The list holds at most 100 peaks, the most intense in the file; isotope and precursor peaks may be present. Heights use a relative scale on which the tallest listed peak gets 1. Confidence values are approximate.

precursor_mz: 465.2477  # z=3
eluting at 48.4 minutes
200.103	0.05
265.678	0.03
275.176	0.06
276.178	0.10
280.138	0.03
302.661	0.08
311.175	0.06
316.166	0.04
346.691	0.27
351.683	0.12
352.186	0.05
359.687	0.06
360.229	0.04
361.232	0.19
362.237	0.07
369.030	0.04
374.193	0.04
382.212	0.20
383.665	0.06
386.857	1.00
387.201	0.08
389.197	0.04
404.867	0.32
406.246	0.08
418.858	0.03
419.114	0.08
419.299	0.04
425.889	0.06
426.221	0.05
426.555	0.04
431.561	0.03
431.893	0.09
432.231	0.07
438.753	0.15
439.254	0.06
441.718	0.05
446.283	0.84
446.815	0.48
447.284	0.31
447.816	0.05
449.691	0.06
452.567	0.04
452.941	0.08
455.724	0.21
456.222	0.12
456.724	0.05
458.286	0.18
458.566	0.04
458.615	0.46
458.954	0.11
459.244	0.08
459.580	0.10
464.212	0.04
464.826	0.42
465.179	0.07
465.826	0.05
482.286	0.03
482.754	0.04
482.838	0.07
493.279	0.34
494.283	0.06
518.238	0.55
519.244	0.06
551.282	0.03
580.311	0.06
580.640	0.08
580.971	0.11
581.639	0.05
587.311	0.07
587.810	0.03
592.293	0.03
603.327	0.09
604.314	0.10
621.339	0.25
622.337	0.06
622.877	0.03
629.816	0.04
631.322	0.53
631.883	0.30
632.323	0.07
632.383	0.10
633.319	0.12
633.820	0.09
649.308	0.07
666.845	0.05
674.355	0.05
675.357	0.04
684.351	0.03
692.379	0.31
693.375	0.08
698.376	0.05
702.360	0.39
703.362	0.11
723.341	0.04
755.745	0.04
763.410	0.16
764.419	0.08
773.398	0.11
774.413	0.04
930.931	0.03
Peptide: RTMELAAQSMKK (confident)
Modifications: none; Monoisotopic mass: 1392.7217 Da; Precursor mass error: -0.3 ppm; Bonds covered: 7 of 11; Protein: Charged multivesicular body protein 4a (CHMP4A, Q9BY43); Species: Homo sapiens; Neutral mass: 1392.721 Da
Labelled peaks: y5-NH3²⁺ at 302.661, y5²⁺ at 311.175, b5²⁺ at 316.166, y6²⁺ at 346.691, b6²⁺ at 351.683, b6²⁺ M+1 at 352.186, y7²⁺ at 382.212, b7²⁺ at 387.201, b3 at 389.197, y3 at 406.246, y8²⁺ at 438.753, y8²⁺ M+1 at 439.254, p-H2O³⁺ at 459.244, p-H2O³⁺ M+1 at 459.580, y4 at 493.279, y4 M+1 at 494.283, b4 at 518.238, b4 M+1 at 519.244, y5-H2O at 603.327, y5-NH3 at 604.314, y5 at 621.339, y5 M+1 at 622.337, b5 at 631.322, b5 M+1 at 632.323, b6-H2O at 684.351, y6 at 692.379, b6 at 702.360, b6 M+1 at 703.362, y7 at 763.410, y7 M+1 at 764.419, b7 at 773.398

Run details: Species: Homo sapiens. The sample: material: peripheral blood mononuclear cells; clinical group: acute myeloid leukemia; extract: HLA-bound peptides (immunoprecipitation). Note that the peptides were measured with no protease digestion. Fragmentation was done with CID.